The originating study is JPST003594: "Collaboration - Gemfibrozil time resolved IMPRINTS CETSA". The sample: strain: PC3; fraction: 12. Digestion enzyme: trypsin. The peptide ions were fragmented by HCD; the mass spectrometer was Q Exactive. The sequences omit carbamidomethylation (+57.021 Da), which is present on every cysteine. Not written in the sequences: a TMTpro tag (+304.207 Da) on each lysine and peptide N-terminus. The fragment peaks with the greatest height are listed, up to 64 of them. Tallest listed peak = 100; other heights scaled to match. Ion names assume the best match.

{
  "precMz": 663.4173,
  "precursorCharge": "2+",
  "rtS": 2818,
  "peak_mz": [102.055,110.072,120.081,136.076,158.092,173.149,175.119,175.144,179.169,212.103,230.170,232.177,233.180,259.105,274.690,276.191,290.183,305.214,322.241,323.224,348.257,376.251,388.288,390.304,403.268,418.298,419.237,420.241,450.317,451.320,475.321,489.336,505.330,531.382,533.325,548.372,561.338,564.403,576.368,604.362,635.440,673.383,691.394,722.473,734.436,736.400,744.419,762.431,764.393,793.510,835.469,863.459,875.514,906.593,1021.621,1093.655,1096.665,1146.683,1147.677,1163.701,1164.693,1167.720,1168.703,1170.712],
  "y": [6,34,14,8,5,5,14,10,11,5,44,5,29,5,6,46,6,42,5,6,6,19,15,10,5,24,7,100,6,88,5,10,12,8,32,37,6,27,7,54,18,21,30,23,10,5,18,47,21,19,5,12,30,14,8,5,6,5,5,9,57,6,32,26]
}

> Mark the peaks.
- 305.214: cleaved tag
- 420.241: b1
- 451.320: y1
- 505.330: a2
- 533.325: b2
- 564.403: y2
- 576.368: a3
- 604.362: b3
- 635.440: y3
- 673.383: b4-H2O
- 691.394: b4
- 722.473: y4
- 734.436: a5
- 744.419: b5-H2O
- 762.431: b5
- 793.510: y5
- 875.514: b6
- 906.593: y6

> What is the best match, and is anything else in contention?
DIASAIK - confident, 99%

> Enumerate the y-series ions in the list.
y1, y2, y3, y4, y5 and y6.

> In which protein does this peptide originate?
Programmed cell death protein 10 (PDCD10, Q9BUL8), residues 133 to 139.